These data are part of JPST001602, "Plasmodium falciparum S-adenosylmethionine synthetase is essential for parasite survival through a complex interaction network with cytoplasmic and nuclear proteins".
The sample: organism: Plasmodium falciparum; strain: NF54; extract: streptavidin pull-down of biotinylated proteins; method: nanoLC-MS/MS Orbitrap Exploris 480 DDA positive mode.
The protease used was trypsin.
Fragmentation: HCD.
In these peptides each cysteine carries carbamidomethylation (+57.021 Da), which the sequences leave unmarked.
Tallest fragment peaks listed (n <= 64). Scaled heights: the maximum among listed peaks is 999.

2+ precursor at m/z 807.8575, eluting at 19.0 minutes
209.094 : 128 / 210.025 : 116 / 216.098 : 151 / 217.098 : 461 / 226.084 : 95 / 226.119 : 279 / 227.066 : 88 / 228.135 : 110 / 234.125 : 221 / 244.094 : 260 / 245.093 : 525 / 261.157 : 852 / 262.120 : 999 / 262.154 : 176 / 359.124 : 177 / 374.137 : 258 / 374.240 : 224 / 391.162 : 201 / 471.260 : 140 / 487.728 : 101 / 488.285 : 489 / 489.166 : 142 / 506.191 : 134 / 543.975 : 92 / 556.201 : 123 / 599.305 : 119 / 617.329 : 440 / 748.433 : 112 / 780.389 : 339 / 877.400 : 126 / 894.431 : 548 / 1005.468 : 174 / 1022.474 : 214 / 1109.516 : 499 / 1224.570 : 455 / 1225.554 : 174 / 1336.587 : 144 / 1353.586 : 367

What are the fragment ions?
261.157 [y2], 374.240 [y3], 488.285 [y4], 617.329 [y5], 780.389 [y6], 894.431 [y7], 1109.516 [y9], 1224.570 [y10], 1353.586 [y11], 262.120 [b2], 391.162 [b3], 506.191 [b4], 471.260 [y4-NH3], 877.400 [y7-NH3], 1005.468 [y8-NH3], 1336.587 [y11-NH3], 245.093 [b2-NH3], 374.137 [b3-NH3], 489.166 [b4-NH3], 234.125 [a2], 216.098 [internal SQ], 226.084 [internal NE-H2O], 228.135 [internal NI], 244.094 [internal NE], 359.124 [internal NED]

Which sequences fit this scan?
FNEDSQNYENINK - secure, 99%

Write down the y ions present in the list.
y2, y3, y4, y5, y6, y7, y9, y10 and y11.

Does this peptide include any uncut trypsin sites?
Zero missed sites.

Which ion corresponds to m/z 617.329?
Ion y5 is the peak at m/z 617.329: the last 5 residues (ENINK), charge 1+.

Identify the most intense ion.
Assignment for m/z 262.120: b2, i.e. the first 2 residues (FN), charge 1+.